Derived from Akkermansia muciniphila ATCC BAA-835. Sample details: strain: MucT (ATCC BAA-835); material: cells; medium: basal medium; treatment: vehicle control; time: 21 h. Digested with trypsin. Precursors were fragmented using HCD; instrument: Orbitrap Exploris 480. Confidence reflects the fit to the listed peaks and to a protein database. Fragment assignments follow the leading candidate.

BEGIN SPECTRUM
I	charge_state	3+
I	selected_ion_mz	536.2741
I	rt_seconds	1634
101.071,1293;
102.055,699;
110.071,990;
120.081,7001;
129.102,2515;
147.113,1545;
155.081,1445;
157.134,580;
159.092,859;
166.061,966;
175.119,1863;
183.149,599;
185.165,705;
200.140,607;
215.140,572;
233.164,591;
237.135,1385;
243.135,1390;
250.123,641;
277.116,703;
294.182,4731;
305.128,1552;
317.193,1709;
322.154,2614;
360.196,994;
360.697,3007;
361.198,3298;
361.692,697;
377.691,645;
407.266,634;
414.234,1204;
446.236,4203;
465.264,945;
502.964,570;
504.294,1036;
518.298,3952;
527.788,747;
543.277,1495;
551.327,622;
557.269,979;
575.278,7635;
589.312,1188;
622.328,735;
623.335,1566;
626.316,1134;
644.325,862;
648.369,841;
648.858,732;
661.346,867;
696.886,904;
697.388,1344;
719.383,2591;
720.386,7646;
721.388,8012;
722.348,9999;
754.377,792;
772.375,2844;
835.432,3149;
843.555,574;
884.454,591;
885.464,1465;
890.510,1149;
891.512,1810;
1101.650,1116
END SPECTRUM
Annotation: 722.348 y6, 575.278 y5, 120.081 Imm-F, 446.236 y4, 835.432 y7, 175.119 y1, 317.193 y3, 543.277 b5, 885.464 b8, 101.071 Imm-Q, 414.234 b4, 626.316 b6-H2O, 557.269 y5-H2O, 644.325 b6, 754.377 b7-H2O, 102.055 Imm-E, 377.691 b7-H2O++
Ranked matches:
- DKAVETQLFEEAAR (prob. 99%)
Theoretical neutral mass: 1605.7999 Da; Precursor mass error: +0.4 ppm; Matched intensity: 38%; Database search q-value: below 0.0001; Protein's organism: Akkermansia muciniphila; Observed mass: 1605.800 Da